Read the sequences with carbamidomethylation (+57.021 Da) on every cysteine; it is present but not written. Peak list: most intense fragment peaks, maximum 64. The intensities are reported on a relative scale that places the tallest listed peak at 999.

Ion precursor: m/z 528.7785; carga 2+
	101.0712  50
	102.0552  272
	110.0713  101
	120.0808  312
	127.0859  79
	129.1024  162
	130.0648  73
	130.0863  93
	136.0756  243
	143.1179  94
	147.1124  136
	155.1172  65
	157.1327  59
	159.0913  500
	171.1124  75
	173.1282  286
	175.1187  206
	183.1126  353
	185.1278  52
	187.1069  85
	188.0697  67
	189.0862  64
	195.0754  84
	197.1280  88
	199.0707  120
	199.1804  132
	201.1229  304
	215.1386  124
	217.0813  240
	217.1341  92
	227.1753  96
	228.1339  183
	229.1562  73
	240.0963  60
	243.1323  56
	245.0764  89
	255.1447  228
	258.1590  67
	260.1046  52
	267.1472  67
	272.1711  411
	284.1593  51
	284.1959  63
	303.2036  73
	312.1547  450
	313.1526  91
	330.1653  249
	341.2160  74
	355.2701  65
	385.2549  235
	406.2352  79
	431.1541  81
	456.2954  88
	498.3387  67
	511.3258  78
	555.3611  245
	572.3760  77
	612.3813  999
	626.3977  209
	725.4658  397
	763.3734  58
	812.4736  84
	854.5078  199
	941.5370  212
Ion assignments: y1 +R = 175.1187, y2 +P = 272.1711, y3 +L = 385.2549, y4 +A = 456.2954, y6 +VA = 626.3977, y7 +W = 812.4736, b2 +DE = 245.0764, b3 +W = 431.1541, y2-NH3 = 255.1447, a2 = 217.0813, imm. E = 102.0552, imm. W = 159.0913
Peptide call: DEWVAALPR
Confidence: confident
Formula: C48H73N13O14 | Share of listed intensity explained: 26% | Backbone bonds with an ion: 6 of 8 | Organism: Arabidopsis thaliana | Precursor neutral mass: 1055.542 Da | Stretches of unproven order: D1-E2, V4-A5

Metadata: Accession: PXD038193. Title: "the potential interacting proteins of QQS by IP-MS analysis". Organism of origin: Arabidopsis thaliana. The sample: material: anthers; time: flower stage 12-15; genotype: QQS overexpression (35S:QQS-Flag); extract: anti-FLAG immunoprecipitation. Cleaved with trypsin. The instrument was LTQ, and the fragmentation method was HCD.